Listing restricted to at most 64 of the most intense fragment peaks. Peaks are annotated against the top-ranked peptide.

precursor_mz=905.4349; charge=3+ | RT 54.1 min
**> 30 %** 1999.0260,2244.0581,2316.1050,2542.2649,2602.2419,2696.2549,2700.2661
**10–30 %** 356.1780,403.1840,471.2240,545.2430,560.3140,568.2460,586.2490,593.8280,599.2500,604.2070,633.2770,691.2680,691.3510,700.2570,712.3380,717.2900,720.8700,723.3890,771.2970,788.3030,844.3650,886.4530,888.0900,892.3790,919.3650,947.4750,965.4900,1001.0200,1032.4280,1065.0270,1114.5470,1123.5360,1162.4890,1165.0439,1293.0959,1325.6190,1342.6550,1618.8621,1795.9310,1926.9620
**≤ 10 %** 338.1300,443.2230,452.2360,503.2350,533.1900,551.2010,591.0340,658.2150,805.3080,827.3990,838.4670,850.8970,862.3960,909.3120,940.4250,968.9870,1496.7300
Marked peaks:
- y5+, 560.31
- y6+, 723.39
- y8+, 965.49
- y12++, 720.87
- y15+, 1795.93
- y16+, 1926.96
- y18++, 1065.03
- y19+, 2244.06
- b5+, 471.22
- b6+, 586.25
- b7+, 717.29
- b9+, 919.37
- y12-NH3++, 712.34
- b6-H2O+, 568.25
- b7-NH3+, 700.26
- b8-NH3+, 771.30
- a5+, 443.22
Match: LGDNADMAMIELVDFNELYNGGK[+57.0215]K (0.35) or anything else (0.65)
Neutral mass: 2713.283 Da

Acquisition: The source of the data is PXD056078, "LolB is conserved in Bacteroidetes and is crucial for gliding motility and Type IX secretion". Organism(s): Flavobacterium johnsoniae. Protein digestion was performed with trypsin. The mass spectrometer used for acquisition was timsTOF Pro.